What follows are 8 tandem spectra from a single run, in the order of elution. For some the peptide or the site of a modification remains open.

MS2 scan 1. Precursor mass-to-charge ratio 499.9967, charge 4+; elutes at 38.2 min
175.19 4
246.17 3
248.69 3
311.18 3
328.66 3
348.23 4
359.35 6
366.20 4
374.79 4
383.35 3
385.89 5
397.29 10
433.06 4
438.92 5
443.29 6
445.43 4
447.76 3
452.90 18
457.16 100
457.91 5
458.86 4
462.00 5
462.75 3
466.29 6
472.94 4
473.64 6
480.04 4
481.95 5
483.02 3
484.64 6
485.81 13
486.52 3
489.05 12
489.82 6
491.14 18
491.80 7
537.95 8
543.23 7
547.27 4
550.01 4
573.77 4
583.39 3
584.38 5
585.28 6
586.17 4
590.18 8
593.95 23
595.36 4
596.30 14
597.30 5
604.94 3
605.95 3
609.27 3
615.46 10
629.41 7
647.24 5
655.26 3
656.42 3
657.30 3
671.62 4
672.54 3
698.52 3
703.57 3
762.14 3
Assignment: (+57.02)-DGTRKPVTDAENC(+57.02)HLAR [60%]; alternatively DGTRK(+57.02)PVTDAENC(+57.02)HLAR [5%]
The fragments leave the site open.
Fragment annotation (top candidate):
y1: 175.19
y2: 246.17
y3: 359.35
y8(2+): 485.81
y10(2+): 593.95
y15(3+): 590.18
b5: 615.46
b8(2+): 457.16
b7-H2O(2+): 397.29

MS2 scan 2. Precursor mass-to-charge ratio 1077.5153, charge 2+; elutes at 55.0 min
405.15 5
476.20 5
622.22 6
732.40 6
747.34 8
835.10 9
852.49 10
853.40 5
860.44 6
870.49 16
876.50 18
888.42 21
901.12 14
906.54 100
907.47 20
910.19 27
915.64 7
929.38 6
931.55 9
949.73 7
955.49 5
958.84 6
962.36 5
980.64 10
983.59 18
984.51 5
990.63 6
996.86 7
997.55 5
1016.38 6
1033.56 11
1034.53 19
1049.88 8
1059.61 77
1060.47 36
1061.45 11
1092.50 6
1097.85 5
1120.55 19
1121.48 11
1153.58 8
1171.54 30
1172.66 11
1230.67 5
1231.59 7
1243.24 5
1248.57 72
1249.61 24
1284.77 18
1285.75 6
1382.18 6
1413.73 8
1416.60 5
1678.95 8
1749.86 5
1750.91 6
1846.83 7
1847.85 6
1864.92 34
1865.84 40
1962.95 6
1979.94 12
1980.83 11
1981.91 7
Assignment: YGDYNKEIHKPGYLAN(+0.98)DR [98%]
Molecular formula: C96H140N26O31
Theoretical neutral mass: 2153.0178 Da
Explained intensity: 67%
Protein's organism: Canis lupus
Order not shown by the fragments: Y1-D3, Y4-K6, P11-L14
Fragment annotation:
y3: 405.15
y4: 476.20
y8: 906.54
y9: 1034.53
y10: 1171.54
y11: 1284.77
y12: 1413.73
y15(2+): 910.19
b7: 870.49
b8: 983.59
b9: 1120.55
b10: 1248.57
b14: 1678.95
b15: 1749.86
b16: 1864.92
b17: 1979.94
b17(2+): 990.63
y8-H2O: 888.42
y10-H2O: 1153.58
y15-H2O(2+): 901.12
b7-H2O: 852.49
b10-H2O: 1230.67
b10-NH3: 1231.59
b16-H2O: 1846.83
b17-NH3: 1962.95
a8: 955.49
a9: 1092.50
y8 M+1: 907.47
b8 M+1: 984.51
b9 M+1: 1121.48
y10 M+1: 1172.66
b10 M+1: 1249.61
y11 M+1: 1285.75
b15 M+1: 1750.91
b16 M+1: 1865.84
b17 M+1: 1980.83

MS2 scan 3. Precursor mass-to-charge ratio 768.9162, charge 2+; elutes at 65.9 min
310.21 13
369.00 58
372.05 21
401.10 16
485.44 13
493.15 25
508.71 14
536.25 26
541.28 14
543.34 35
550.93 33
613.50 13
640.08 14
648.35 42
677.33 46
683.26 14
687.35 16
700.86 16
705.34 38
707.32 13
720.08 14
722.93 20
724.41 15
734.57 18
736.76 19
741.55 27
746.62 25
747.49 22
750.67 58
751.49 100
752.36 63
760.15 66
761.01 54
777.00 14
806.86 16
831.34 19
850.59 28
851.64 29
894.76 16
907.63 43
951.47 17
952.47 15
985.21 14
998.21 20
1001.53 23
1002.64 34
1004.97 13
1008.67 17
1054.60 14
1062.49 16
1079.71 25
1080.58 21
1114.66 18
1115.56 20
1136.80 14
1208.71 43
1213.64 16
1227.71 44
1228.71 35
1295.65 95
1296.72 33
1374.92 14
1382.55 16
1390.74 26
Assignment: (+57.02)-AISEQTGKELLYK [70%]
Fragment annotation:
y2: 310.21
y4: 536.25
y7: 850.59
y8: 951.47
y9: 1079.71
y10: 1208.71
y11: 1295.65
y11(2+): 648.35
y12(2+): 705.34
b6: 687.35
b9: 1001.53
b10: 1114.66
b11: 1227.71
b12: 1390.74
precursor-H2O(2+): 760.15
y9 M+1: 1080.58
b11 M+1: 1228.71
y11 M+1: 1296.72

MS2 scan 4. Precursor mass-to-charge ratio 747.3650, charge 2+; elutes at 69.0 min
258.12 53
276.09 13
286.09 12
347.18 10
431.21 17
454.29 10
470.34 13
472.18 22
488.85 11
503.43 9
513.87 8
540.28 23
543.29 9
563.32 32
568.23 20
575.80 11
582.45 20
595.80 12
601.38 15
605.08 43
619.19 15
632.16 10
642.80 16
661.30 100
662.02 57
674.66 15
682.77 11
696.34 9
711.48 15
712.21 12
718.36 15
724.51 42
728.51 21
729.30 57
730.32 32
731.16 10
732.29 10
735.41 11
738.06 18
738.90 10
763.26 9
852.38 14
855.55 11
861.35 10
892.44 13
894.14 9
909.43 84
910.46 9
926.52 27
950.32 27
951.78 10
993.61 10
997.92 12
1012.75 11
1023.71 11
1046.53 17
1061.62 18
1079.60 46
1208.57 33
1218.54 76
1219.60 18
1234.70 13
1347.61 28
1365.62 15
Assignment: (+57.02)-DLEGLGQRYEEK [85%]; alternatively D(+57.02)LEGLGQRYEEK [5%]
The fragments leave the site open.
Molecular formula: C63H100N18O24
Theoretical neutral mass: 1492.7158 Da
Explained intensity: 49%
Protein's organism: Canis lupus
Order not shown by the fragments: Y9-E10
Fragment annotation (top candidate):
y2: 276.09
y4: 568.23
y5: 724.51
y6: 852.38
y7: 909.43
y9: 1079.60
y9(2+): 540.28
y10: 1208.57
y10(2+): 605.08
y11(2+): 661.30
b2: 286.09
b4: 472.18
b8: 926.52
b10: 1218.54
b11: 1347.61
y7-NH3: 892.44
a2: 258.12
y7 M+1: 910.46
b10 M+1: 1219.60

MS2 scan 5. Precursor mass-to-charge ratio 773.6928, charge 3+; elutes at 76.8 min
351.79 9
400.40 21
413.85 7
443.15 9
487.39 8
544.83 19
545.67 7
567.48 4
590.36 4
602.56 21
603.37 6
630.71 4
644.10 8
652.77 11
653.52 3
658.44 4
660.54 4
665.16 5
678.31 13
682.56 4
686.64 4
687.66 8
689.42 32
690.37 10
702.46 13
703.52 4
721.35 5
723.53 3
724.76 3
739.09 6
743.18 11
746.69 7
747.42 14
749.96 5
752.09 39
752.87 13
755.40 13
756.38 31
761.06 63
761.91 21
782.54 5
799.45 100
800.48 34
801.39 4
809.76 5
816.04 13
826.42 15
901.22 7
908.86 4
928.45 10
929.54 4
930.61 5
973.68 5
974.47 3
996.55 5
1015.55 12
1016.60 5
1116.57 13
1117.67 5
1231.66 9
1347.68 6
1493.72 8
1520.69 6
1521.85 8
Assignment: (+57.02)-NRDFVHFDDTSEPPTETVR [70%]
Fragment annotation:
y6: 702.46
y6(2+): 351.79
y7: 799.45
y7(2+): 400.40
y8: 928.45
y9: 1015.55
y10: 1116.57
y11: 1231.66
y13: 1493.72
y13(2+): 747.42
y14(2+): 816.04
y17(2+): 996.55
b3: 443.15
b4: 590.36
b5: 689.42
b6: 826.42
b6(2+): 413.85
b7(2+): 487.39
b8(2+): 544.83
b9(2+): 602.56
b10(2+): 652.77
b12: 1520.69
b12(2+): 761.06
b12-H2O(2+): 752.09
b5 M+1: 690.37
y6 M+1: 703.52
y7 M+1: 800.48
y8 M+1: 929.54
y9 M+1: 1016.60
y10 M+1: 1117.67

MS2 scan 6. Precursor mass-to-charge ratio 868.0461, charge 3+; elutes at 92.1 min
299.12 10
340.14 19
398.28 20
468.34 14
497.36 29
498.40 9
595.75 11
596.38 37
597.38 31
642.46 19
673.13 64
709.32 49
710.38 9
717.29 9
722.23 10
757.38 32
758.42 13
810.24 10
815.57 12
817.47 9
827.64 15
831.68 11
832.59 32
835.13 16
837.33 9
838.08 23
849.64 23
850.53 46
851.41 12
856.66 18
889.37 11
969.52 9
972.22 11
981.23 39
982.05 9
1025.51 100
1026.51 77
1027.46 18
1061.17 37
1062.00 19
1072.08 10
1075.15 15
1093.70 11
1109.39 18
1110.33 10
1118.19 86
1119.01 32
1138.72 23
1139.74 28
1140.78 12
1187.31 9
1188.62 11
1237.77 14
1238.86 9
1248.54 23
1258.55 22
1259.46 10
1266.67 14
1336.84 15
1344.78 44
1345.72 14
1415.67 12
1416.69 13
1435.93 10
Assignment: (+57.02)-YFNC(+57.02)GQTC(+57.02)VAPDYVLC(+57.02)SPHTR [65%]
Fragment annotation:
y5: 597.38
y6: 757.38
y8: 969.52
y11: 1344.78
y11(2+): 673.13
y12: 1415.67
y14(2+): 838.08
y17(2+): 981.23
y18(2+): 1061.17
y19(2+): 1118.19
b10: 1258.55
b13(2+): 817.47
a2: 340.14
y6 M+1: 758.42
b10 M+1: 1259.46
y11 M+1: 1345.72
y12 M+1: 1416.69

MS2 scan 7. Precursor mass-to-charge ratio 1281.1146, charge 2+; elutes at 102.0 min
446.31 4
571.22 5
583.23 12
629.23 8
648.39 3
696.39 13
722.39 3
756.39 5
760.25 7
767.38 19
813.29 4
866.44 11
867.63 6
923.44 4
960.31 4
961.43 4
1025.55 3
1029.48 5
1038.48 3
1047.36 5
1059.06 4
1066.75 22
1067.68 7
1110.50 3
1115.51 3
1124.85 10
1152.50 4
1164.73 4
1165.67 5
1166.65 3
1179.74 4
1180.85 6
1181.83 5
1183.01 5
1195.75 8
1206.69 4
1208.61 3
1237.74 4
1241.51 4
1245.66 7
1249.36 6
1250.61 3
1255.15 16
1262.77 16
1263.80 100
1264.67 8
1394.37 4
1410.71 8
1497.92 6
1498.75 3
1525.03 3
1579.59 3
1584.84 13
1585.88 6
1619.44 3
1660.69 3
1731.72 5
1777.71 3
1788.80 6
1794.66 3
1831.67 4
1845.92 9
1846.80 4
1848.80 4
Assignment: no reliable match

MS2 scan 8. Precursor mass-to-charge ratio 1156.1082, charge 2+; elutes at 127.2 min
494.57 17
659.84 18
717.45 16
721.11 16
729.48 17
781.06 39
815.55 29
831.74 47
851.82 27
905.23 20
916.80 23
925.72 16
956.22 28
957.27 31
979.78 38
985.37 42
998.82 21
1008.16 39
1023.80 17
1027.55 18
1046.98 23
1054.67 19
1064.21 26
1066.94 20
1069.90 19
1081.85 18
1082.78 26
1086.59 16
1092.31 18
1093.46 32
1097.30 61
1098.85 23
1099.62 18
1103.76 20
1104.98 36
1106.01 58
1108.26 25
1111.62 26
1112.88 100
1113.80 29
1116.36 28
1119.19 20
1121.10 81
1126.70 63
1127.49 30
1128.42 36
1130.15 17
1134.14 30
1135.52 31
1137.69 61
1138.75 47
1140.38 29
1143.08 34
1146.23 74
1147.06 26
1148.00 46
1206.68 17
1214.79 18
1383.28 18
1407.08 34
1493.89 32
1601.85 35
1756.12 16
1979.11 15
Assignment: ALLQEFDSTVLNKENYIQGK picked at isotope +1 [75%]
Fragment annotation:
y7: 851.82
y8: 979.78
y10: 1206.68
y12: 1407.08
y13: 1493.89
y15: 1756.12
b10: 1104.98
b17: 1979.11
b19(2+): 1082.78
precursor-H2O(2+): 1146.23

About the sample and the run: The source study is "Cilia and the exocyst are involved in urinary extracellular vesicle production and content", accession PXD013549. The analysed material came from Canis lupus familiaris. Recorded for this sample: strain: MDCK; material: extracellular vesicles from conditioned medium; medium: MEM with 5% exosome-depleted FBS; extract: ultracentrifugation pellet, tryptic digest. Proteins were cut into peptides with trypsin. Acquisition instrument: LTQ Orbitrap Elite. Fragment masses are of low resolution, good to about 0.5 m/z.